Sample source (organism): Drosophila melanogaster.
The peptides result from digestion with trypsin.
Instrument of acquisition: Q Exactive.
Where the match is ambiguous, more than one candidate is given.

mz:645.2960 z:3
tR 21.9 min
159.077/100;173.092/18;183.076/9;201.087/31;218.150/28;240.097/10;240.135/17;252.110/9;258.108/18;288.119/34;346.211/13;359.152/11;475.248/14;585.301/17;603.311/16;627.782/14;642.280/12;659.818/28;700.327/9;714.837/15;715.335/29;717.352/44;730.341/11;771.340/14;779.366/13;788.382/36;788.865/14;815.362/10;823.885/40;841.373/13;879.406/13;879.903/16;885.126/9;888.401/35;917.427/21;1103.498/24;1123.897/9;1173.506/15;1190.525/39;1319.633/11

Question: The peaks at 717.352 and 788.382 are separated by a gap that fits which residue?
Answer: The match is alanine (A): gap 71.030, residue mass 71.037.

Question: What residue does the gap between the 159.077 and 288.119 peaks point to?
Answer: The residue matching the gap of 129.042 is glutamate (E), residue mass 129.043.

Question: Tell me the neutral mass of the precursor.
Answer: (m/z − 1.00728) × 3 = 1932.866 Da.

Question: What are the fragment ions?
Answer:
218.150: y2 +AK
346.211: y3 +Q
475.248: y4 +E
603.311: y5 +Q
717.352: y6 +N
788.382: y7 +A
917.427: y8 +E
1103.498: y10 +GE
1190.525: y11 +S
659.818: y12 2+ +K
823.885: y15 2+ +AEQ
159.077: b2 +SA
288.119: b3 +E
359.152: b4 +A
888.401: b9
585.301: y5-H2O
700.327: y6-NH3
1173.506: y11-NH3
714.837: y13-H2O 2+
715.335: y13-NH3 2+
779.366: y14-H2O 2+
815.362: y15-NH3 2+
879.406: y16-H2O 2+
879.903: y16-NH3 2+
173.092: int AE-CO
183.076: int AE-H2O
201.087: int AE
240.097: int EQ-H2O
258.108: int EQ

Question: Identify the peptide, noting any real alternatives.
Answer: SAEAEQKSGEEANQEQAK
Match confidence: 0.99
Other candidates: -

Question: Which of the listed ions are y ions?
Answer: y2, y3, y4, y5, y6, y7, y8, y10, y11, y12 and y15.

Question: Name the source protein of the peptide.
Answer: Uncharacterized protein, isoform C (CG31367, A0A0B4KFB8), residues 495 to 512; the same sequence is also encoded elsewhere (other genes: 1).

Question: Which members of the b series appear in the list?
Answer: b2, b3, b4 and b9.